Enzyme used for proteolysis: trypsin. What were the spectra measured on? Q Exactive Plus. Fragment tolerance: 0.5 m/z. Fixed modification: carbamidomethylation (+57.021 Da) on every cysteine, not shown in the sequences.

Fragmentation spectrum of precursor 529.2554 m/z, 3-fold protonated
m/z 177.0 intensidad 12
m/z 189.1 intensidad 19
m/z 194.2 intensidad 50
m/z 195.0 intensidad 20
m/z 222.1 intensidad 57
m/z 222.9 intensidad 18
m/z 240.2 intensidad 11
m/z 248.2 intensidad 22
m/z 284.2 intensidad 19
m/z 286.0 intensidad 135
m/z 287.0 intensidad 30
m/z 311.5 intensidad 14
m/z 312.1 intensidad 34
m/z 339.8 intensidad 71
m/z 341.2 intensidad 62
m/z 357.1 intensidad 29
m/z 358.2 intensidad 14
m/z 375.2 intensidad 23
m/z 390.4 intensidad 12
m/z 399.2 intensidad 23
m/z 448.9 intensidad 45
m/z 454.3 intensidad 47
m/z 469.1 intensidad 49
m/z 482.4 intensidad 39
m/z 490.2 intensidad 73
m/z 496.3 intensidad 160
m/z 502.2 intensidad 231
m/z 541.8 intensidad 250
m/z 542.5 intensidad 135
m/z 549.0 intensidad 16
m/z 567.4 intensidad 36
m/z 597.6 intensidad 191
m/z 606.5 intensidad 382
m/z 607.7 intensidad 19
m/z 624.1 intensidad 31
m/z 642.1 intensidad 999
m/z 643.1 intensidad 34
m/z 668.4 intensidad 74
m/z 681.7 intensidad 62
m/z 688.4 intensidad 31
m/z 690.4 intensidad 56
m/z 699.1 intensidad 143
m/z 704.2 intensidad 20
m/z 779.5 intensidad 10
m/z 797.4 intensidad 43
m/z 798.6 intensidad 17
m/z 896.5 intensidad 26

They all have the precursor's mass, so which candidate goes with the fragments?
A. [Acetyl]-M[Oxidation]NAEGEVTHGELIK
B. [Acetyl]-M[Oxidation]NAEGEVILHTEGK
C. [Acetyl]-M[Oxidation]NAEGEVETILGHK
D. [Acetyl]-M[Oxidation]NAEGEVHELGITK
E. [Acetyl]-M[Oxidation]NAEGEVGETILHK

Best fit: C

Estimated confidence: very likely, 85%
Peak labels: b2-H2O = 286.0, y3 = 341.2, b3-H2O = 357.1, b3 = 375.2, y8++ = 448.9, y4 = 454.3, y10++ = 541.8, y5 = 567.4, y11-H2O++ = 597.6, y11++ = 606.5, y12++ = 642.1, y6 = 668.4, y13++ = 699.1, y7 = 797.4, y8 = 896.5